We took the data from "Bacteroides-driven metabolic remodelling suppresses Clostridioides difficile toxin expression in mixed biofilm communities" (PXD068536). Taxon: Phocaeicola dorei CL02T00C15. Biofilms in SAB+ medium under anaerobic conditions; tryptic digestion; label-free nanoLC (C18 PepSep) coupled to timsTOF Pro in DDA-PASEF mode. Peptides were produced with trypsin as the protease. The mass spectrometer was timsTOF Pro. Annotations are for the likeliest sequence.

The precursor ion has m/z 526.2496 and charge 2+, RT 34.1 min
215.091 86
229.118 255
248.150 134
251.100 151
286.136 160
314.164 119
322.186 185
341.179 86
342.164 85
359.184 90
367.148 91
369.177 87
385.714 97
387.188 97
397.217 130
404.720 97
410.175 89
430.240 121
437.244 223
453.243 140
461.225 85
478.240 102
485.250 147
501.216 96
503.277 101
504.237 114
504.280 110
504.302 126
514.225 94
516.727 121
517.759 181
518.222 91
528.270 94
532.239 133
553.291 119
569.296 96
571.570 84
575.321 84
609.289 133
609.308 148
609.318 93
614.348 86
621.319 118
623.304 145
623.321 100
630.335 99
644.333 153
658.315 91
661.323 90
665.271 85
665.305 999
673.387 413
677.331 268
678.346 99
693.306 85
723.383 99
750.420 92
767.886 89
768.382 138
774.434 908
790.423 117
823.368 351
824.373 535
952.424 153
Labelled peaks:
- 322.186: y2
- 665.305: y5
- 823.368: y7
- 952.424: y8
- 229.118: b2
- 286.136: b3
- 387.188: b4
- 369.177: b4-18
Assignment: VEGTPMDFR
Match probability: 0.99
Lower-ranked matches: none
PTMs: none
Chemical formula: C45H70N12O15S
Precursor error: +4.0 ppm
Bonds covered: 5 of 8
Observed mass: 1050.485 Da
Residues the ladder does not order: P5-D7, F8-R9